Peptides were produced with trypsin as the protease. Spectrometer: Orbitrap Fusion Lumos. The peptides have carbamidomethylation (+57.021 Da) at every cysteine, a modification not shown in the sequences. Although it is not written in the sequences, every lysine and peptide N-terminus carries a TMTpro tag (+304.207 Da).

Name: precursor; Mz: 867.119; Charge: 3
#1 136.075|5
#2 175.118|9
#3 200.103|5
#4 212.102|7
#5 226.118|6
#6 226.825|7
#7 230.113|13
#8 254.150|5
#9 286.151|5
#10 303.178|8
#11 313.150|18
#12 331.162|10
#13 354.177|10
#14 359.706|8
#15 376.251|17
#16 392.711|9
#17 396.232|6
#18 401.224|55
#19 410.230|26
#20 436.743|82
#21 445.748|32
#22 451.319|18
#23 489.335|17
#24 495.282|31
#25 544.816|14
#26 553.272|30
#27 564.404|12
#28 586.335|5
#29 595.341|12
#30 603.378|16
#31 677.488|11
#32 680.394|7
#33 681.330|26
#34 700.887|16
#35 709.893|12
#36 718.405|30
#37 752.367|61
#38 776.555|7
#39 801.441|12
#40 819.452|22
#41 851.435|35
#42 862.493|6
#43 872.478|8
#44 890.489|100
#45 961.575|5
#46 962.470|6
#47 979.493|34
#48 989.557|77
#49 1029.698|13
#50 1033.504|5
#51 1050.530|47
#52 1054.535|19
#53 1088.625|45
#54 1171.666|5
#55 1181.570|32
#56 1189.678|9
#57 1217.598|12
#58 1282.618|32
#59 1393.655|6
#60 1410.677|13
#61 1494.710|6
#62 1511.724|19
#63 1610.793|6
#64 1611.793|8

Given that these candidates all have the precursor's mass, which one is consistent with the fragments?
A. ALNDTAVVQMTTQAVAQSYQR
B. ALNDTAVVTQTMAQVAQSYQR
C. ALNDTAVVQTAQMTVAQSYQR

Option B, ALNDTAVVTQTMAQVAQSYQR. Per candidate, the matched b and y ions number 17 for A, 22 for B and 17 for C.

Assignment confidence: 99%
Identified fragments: [(175.118, "y1+"), (303.178, "y2+"), (553.272, "y4+"), (681.330, "y5+"), (752.367, "y6+"), (851.435, "y7+"), (979.493, "y8+"), (1050.530, "y9+"), (1181.570, "y10+"), (1282.618, "y11+"), (1410.677, "y12+"), (1511.724, "y13+"), (1610.793, "y14+"), (376.251, "b1+"), (489.335, "b2+"), (603.378, "b3+"), (718.405, "b4+"), (819.452, "b5+"), (890.489, "b6+"), (989.557, "b7+"), (1088.625, "b8+"), (1189.678, "b9+"), (286.151, "y2-NH3+"), (962.470, "y8-NH3+"), (1033.504, "y9-NH3+"), (1393.655, "y12-NH3+"), (1494.710, "y13-NH3+"), (801.441, "b5-H2O+"), (872.478, "b6-H2O+"), (1171.666, "b9-H2O+"), (862.493, "a6+"), (200.103, "int. AQ"), (212.102, "int. TQ-H2O"), (230.113, "int. TQ"), (313.150, "int. TQT-H2O"), (331.162, "int. TQT"), (136.075, "imm(Y)"), (1611.793, "y14+ iso1")]